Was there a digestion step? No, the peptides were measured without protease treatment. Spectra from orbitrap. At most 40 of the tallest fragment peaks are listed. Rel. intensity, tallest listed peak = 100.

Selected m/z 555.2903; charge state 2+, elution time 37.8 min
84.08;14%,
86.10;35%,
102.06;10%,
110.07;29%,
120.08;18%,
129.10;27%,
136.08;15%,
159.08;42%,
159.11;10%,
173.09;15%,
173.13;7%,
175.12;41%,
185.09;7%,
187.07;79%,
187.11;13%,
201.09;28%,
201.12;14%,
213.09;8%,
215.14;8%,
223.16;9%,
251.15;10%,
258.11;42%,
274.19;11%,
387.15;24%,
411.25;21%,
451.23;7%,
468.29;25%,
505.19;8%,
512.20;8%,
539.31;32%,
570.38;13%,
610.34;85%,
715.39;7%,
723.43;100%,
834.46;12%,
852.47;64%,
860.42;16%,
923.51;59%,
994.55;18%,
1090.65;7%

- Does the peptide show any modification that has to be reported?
  Modifications to report: none.

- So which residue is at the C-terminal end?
  The residue is arginine (R).

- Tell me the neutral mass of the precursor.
  It comes to 1108.566 Da, via (m/z − 1.00728) × 2.

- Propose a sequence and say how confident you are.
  {"DAAELAQHVR": 0.99}

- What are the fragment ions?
  723.43: y6 | 610.34: y5 | 187.07: b2 | 852.47: y7 | 923.51: y8 | 159.08: a2 | 258.11: b3 | 175.12: y1 | 86.10: Imm-L/I | 539.31: y4 | 110.07: Imm-H | 201.09: internal AE | 387.15: b4 | 411.25: y3 | 994.55: y9 | 173.09: internal AE-CO | 834.46: y7-H2O | 274.19: y2 | 102.06: Imm-E

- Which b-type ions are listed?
  b2, b3 and b4.

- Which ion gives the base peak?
  The ion y6 gives the peak at m/z 723.43; it corresponds to the last 6 residues (LAQHVR), charge 1+.

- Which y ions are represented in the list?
  y1, y2, y3, y4, y5, y6, y7, y8 and y9.